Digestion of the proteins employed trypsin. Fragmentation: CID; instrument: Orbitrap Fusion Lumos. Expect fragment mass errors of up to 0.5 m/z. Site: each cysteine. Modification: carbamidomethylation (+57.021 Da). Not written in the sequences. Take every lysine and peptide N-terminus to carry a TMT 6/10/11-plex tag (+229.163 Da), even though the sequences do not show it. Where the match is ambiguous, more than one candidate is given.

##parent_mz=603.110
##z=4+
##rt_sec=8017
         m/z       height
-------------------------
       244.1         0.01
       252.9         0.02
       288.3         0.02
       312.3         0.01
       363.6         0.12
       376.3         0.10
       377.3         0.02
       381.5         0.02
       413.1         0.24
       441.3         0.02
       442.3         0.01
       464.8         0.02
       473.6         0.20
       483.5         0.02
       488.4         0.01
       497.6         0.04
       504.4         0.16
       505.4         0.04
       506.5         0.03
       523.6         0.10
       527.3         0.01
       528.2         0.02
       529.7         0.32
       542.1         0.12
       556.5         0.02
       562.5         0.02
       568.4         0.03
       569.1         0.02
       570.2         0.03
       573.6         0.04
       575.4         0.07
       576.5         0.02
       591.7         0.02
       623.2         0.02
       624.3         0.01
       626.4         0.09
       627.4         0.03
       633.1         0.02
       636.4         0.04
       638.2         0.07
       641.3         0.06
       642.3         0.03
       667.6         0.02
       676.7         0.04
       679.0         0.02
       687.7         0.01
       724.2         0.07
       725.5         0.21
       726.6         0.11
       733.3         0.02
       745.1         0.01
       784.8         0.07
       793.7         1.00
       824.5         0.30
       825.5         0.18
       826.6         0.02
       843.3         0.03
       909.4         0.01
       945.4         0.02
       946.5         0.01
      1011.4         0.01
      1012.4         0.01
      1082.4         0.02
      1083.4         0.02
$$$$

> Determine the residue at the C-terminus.
K, that is, lysine.

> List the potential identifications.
{"LIAVVVPDVESLPSWAQK": "very strong, 99%"}

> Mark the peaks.
252.9 (y2++); 288.3 (y3++); 363.6 (b5++); 376.3 (y1); 377.3 (y1 iso1); 413.1 (b6++); 473.6 (y6++); 504.4 (y2); 505.4 (y2 iso1); 529.7 (y7++); 568.4 (b9++); 573.6 (y8++); 575.4 (y3); 576.5 (y3 iso1); 626.4 (b4); 627.4 (b4 iso1); 638.2 (y9++); 676.7 (b11++); 725.5 (b5); 726.6 (b5 iso1); 793.7 (y12++); 824.5 (b6); 825.5 (b6 iso1); 945.4 (y6); 946.5 (y6 iso1)